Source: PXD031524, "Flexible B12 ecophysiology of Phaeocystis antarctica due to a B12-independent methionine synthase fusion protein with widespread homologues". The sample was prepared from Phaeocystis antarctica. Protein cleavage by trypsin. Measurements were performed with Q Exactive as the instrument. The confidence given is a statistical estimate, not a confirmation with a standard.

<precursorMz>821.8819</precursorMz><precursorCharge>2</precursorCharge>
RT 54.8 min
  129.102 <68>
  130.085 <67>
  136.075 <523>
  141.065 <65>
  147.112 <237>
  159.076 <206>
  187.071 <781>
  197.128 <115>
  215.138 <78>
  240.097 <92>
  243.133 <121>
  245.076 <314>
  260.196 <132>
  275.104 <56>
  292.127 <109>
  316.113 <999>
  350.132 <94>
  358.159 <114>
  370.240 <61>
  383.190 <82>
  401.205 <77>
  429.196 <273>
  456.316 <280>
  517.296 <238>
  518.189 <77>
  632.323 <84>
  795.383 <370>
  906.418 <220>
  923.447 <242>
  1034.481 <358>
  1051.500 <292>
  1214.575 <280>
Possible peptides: {"ADELYQQYDEQLK": "secure, 99%"}
Modifications: none | Calculated mass: 1641.7522 Da | Precursor error: -1.8 ppm | Intensity explained: 87% | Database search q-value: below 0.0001 | Protein match: ATP synthase CF0 B' subunit (atpG, G9FIC5) | Stretches of unproven order: A1-D2, E10-Q11
Assigned peaks:
129.102: y1-H2O
130.085: y1-NH3
136.075: Imm-Y
147.112: y1
159.076: a2
187.071: b2
215.138: EL-CO internal
243.133: EL internal
245.076: DE internal
260.196: y2
292.127: YQ internal
316.113: b3
358.159: DEL internal
401.205: a4
429.196: b4
517.296: y4
632.323: y5
795.383: y6
906.418: y7-NH3
923.447: y7
1034.481: y8-NH3
1051.500: y8
1214.575: y9